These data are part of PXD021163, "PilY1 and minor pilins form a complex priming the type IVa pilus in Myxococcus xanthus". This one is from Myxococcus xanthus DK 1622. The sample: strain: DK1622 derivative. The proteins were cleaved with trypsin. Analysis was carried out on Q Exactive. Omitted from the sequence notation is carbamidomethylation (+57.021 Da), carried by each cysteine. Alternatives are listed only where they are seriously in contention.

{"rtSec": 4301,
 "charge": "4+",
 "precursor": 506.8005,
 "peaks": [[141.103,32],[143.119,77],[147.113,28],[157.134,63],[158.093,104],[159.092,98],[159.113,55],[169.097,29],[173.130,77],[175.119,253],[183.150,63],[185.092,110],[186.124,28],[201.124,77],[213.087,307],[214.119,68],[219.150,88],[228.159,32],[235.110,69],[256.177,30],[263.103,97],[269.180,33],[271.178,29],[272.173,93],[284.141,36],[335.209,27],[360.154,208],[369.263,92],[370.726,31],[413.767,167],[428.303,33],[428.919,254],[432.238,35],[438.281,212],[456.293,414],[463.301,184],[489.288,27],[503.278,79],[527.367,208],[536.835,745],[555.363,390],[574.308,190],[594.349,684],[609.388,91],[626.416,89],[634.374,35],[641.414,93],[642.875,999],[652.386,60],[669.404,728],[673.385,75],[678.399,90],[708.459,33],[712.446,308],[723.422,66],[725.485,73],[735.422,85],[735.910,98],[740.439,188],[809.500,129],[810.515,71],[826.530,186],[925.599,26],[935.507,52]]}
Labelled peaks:
* 141.103 = int AP-28
* 158.093 = y1-17
* 169.097 = int AP
* 173.130 = int LS-28
* 175.119 = y1
* 185.092 = int PD-28
* 186.124 = int VN-28
* 201.124 = int LS
* 213.087 = int PD
* 214.119 = int VN
* 235.110 = int DF-28
* 256.177 = b2
* 263.103 = int DF
* 269.180 = b5-18^2+
* 272.173 = y2
* 335.209 = b6^2+
* 360.154 = int PDF
* 369.263 = b3
* 370.726 = b7^2+
* 413.767 = y7^2+
* 428.919 = y11^3+
* 438.281 = b4-18
* 456.293 = b4
* 463.301 = y8^2+
* 527.367 = a5
* 536.835 = y9^2+
* 555.363 = b5
* 594.349 = y10^2+
* 609.388 = y5-17
* 626.416 = y5
* 641.414 = a6
* 642.875 = y11^2+
* 652.386 = b6-17
* 669.404 = b6
* 678.399 = y12^2+
* 708.459 = y6-17
* 712.446 = a7
* 723.422 = b7-17
* 725.485 = y6
* 735.422 = y13^2+
* 740.439 = b7
* 809.500 = y7-17
* 826.530 = y7
* 925.599 = y8
* 935.507 = b9-17
Proposed peptide: RVLSVNAPDFVTVVVRPR
ID confidence: confident, 99%
Other contenders: none
Formula: C91H154N28O24; Theoretical neutral mass: 2023.1691 Da; Precursor error: +1.9 ppm; Explained intensity: 87%; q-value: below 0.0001; Source protein: NAD dependent epimerase/dehydratase family protein (MXAN_5850, Q1D036); Position in protein: 152-169; Organism: Myxococcus xanthus; Stretches of unproven order: R1-V2, V14-R16